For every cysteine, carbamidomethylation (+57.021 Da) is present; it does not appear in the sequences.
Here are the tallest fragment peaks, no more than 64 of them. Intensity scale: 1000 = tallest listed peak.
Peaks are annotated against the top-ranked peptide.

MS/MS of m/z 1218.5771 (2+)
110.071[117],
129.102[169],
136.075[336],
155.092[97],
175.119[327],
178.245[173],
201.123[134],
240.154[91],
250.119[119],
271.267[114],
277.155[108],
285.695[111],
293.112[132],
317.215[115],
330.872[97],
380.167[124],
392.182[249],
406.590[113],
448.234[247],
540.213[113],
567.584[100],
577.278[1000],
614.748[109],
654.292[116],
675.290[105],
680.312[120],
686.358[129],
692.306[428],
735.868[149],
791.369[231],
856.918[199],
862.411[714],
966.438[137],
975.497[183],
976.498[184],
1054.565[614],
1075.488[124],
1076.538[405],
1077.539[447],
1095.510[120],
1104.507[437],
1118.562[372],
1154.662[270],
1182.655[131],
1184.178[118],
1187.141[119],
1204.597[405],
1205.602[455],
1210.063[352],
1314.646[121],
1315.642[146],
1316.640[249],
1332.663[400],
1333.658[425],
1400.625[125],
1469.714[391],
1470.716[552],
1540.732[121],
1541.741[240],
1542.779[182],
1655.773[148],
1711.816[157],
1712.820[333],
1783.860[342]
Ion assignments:
110.071,imm. H
136.075,imm. Y
175.119,y1
201.123,a2
392.182,b3
448.234,y3
540.213,int(DYNF)
577.278,y4
692.306,y5
791.369,y6
856.918,y15^2+
862.411,y7
975.497,y8
976.498,y8 isotope
1076.538,y9
1077.539,y9 isotope
1095.510,y19-H2O^2+
1104.507,y19^2+
1204.597,y10
1205.602,y10 isotope
1210.063,prec-NH3^2+
1314.646,y11-H2O
1315.642,y11-NH3
1332.663,y11
1333.658,y11 isotope
1469.714,y12
1470.716,y12 isotope
1540.732,y13
1655.773,y14
1712.820,y15
1783.860,y16
Possible peptides: {"IDYNFAGDAHQQTIAVDELCR": "70%", "IDYNFAGNAHQQTIAVDELCR with an M+1 precursor": "20%"}

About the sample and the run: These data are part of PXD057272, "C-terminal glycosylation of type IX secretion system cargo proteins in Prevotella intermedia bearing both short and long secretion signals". Sample source (organism): Prevotella intermedia ATCC 25611 = DSM 20706. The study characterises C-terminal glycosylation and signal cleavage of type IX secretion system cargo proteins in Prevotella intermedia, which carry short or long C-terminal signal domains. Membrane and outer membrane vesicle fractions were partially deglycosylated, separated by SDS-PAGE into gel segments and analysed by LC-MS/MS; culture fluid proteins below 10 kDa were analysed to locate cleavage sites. The sample: strain: ATCC 25611; medium: brain-heart infusion and tryptic soy broth with hemin, vitamin K and cysteine; time: 24 h growth. Digested with trypsin. The spectra were recorded on Orbitrap Fusion Lumos.